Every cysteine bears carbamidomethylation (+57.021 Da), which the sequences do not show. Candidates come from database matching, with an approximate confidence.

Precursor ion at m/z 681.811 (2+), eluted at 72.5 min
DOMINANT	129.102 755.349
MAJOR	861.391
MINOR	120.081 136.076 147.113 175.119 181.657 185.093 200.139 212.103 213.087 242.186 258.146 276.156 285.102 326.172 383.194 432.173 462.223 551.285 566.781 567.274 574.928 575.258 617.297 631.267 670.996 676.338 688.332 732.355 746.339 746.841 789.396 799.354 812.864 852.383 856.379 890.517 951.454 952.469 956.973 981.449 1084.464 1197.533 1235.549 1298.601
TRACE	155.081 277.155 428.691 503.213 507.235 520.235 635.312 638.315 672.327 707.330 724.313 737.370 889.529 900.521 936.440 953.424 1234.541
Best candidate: M(ox)HFAQPAGPLDY [fairly confident]
Intensity explained: 15% | Bond coverage: 8 of 11 | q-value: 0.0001 | Species: Mycobacterium tuberculosis | Stretches of unproven order: M1-H2, L10-Y12
Annotation: 635.312 y6; 732.355 y7; 285.102 b2; 432.173 b3; 503.213 b4; 631.267 b5; 799.354 b7; 856.379 b8; 428.691 b8^2; 953.424 b9; 617.297 y6-18; 120.081 immonium F; 136.076 immonium Y

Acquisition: Sampled organism(s): Mycobacterium tuberculosis H37Rv. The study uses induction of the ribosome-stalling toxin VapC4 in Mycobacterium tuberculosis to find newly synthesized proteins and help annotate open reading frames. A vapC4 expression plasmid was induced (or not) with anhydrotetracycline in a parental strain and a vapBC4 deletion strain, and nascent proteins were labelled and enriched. Protease for the digest: trypsin. Acquisition instrument: Orbitrap Eclipse.